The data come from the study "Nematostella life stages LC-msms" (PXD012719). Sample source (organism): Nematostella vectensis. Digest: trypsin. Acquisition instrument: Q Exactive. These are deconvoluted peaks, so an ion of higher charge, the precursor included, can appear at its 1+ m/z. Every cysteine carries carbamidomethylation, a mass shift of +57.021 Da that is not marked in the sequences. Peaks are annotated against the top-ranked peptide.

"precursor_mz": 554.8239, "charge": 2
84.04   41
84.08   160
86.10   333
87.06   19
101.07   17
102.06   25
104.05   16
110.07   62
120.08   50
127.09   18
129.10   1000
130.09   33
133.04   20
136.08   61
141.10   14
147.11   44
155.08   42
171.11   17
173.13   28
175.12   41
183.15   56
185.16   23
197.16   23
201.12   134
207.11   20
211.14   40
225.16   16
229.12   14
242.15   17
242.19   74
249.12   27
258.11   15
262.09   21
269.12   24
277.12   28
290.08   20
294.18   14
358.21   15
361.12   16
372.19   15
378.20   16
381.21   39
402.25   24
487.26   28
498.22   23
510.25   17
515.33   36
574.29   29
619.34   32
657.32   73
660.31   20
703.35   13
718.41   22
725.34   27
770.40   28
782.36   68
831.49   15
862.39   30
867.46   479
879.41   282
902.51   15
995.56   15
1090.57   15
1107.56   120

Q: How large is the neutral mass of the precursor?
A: The calculation (m/z − 1.00728) × 2 returns 1107.633 Da.

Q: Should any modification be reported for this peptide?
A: Nope.

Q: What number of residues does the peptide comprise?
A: 9 residues in total.

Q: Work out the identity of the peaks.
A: y1+ +K 147.11, y2+ +F 294.18, y3+ +S 381.21, y4+ +E 510.25, y5+ +F 657.32, y6+ +L 770.40, y7+ +P 867.46, y8+ +K 995.56, b2+ +LK 242.19, y1-H2O+ 129.10, y1-NH3+ 130.09, b2-NH3+ 225.16, int. PLF 358.21, int. PLFE 487.26, int. PLFES 574.29, E-H2O immonium 84.04, K-NH3 immonium 84.08, L/I immonium 86.10, E immonium 102.06, F immonium 120.08

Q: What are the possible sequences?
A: LKPLFESFK - 99%

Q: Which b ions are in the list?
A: b2.

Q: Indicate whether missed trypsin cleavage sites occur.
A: No, none.